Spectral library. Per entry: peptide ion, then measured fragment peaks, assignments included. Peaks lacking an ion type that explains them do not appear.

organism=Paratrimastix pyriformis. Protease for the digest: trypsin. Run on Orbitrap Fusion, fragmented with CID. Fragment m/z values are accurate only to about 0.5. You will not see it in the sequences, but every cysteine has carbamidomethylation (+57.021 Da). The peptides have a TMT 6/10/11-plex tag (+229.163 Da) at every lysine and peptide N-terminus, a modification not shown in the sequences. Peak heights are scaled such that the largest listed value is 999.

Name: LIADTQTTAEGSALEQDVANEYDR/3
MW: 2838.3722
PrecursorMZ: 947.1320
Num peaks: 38
453.2 278 y_3
456.4 133 b_2
582.3 273 y_4
666.0 303 b_11^2+
696.3 729 y_5
697.3 282 y_5 M+1
700.7 367 b_12-H2O^2+
709.6 133 b_12^2+
736.0 999 b_13-H2O^2+
750.2 98 y_6-NH3
767.3 764 y_6
768.2 229 y_6 M+1
801.9 167 b_14^2+
866.3 257 y_7 or b_15^2+
871.4 263 b_6
872.5 97 b_6 M+1
929.9 240 b_16^2+
981.4 253 y_8
982.4 165 y_8 M+1
987.7 235 b_17^2+
1037.4 500 b_18^2+
1072.9 451 b_19^2+
1092.5 106 y_9-NH3
1109.5 285 y_9
1110.6 160 y_9 M+1
1144.7 215 b_9
1145.7 161 b_9 M+1
1238.7 396 y_10
1239.6 291 y_10 M+1
1273.8 360 b_10
1274.7 233 b_10 M+1
1276.0 305 b_22^2+
1330.8 93 b_11
1351.8 325 y_11
1352.7 107 y_11 M+1
1488.8 127 b_13
1601.9 169 b_14
1602.9 101 b_14 M+1
Match probability: 99%

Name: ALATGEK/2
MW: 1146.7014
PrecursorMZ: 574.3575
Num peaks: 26
273.3 191 a_1
301.3 622 b_1
376.3 556 y_1
377.1 33 y_1 M+1
386.4 130 a_2
414.3 735 b_2
415.2 67 b_2 M+1
485.3 734 b_3
486.4 57 b_3 M+1
505.3 117 y_2
506.2 30 y_2 M+1
558.4 74 a_4
562.3 566 y_3
563.1 45 y_3 M+1
565.3 731 prec-H2O^2+
586.4 258 b_4
587.5 27 b_4 M+1
643.3 128 b_5
663.4 773 y_4
664.5 51 y_4 M+1
734.5 999 y_5
744.4 81 a_6
772.5 467 b_6
829.5 34 y_6-H2O
847.5 751 y_6
848.7 49 y_6 M+1
Match probability: 99%

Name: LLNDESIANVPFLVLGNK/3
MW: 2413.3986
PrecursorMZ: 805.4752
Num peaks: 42
358.3 83 y_1-H2O
376.3 67 y_1
473.3 30 y_2-NH3
490.3 222 y_2
491.3 53 y_2 M+1
529.4 28 y_3-H2O
530.4 104 y_3-NH3
543.5 190 b_8^2+
547.3 783 y_3
548.3 213 y_3 M+1
559.1 282 y_8^2+
570.3 94 b_3
571.4 38 b_3 M+1
600.6 102 b_9^2+
608.6 24 y_9^2+
643.4 48 y_4-NH3
650.1 999 b_10^2+
660.4 248 y_4
661.5 87 y_4 M+1
742.5 39 y_5-NH3
759.5 116 y_5
760.6 39 y_5 M+1
814.6 22 b_5
828.8 325 b_13^2+
872.6 22 y_6
878.4 962 b_14^2+
883.5 39 b_6-H2O
901.6 45 b_6
963.5 241 b_16^2+
1014.6 50 b_7
1015.5 34 b_7 M+1
1085.7 40 b_8
1086.9 28 b_8 M+1
1098.7 32 y_8-H2O
1099.7 54 y_8-NH3
1100.7 28 y_8-NH3 M+1
1116.8 312 y_8
1117.7 247 y_8 M+1
1199.7 49 b_9
1200.8 37 b_9 M+1
1298.9 468 b_10
1299.8 373 b_10 M+1
Match probability: 99%